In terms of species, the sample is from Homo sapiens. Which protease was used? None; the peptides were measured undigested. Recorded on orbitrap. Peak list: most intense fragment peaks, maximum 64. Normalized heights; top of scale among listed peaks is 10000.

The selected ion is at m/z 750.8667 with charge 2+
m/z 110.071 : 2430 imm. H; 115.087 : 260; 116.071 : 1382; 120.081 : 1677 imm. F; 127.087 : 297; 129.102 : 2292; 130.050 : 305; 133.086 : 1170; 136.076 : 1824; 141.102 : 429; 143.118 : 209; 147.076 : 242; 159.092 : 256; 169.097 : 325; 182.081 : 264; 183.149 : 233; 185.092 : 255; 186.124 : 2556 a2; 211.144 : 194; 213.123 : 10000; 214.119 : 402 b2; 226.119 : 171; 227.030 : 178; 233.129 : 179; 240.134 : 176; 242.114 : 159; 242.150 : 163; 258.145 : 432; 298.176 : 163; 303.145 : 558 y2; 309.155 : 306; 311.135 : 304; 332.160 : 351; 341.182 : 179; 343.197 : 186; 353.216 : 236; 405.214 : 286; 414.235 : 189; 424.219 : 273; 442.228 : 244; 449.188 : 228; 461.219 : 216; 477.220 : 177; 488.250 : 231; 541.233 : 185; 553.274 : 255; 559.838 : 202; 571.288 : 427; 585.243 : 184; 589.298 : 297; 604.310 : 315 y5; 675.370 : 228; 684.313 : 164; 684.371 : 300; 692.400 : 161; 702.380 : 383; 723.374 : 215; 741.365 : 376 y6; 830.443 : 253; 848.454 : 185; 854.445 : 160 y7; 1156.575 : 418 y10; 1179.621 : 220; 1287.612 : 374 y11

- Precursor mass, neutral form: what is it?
  The calculation (m/z − 1.00728) × 2 returns 1499.719 Da.

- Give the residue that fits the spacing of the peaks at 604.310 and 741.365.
  The distance between the peaks is 137.055, which fits the residue mass of histidine (H), 137.059.

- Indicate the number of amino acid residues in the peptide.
  Peptide length = 13 residues.

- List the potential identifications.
  NVMSSQLHSLTHF (99%)